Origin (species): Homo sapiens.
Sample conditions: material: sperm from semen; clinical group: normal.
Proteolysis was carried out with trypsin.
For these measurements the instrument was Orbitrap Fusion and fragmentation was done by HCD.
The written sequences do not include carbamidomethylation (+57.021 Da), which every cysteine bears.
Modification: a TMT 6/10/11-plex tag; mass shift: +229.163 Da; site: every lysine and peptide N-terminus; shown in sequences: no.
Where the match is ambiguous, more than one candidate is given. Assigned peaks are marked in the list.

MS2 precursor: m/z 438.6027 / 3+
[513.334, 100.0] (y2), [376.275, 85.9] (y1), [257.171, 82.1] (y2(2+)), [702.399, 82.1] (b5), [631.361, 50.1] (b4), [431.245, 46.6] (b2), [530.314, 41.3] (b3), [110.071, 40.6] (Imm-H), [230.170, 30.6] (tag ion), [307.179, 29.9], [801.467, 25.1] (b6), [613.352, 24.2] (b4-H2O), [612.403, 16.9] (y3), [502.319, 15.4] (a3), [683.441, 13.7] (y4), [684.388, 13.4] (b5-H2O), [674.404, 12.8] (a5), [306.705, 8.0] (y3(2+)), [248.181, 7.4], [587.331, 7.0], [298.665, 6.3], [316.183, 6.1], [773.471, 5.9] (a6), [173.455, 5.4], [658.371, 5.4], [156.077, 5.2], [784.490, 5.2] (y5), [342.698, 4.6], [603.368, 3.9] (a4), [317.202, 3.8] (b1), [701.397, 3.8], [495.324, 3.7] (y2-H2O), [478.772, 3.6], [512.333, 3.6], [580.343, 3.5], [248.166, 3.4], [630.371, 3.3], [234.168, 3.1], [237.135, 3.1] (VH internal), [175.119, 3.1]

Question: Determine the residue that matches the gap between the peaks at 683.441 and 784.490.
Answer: A residue mass of 101.048, that of threonine (T), matches the observed gap of 101.049.

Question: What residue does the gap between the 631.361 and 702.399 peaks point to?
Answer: Delta = 71.038; match: alanine (A) (residue mass 71.037).

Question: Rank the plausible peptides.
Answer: SNVTAVHK [99%]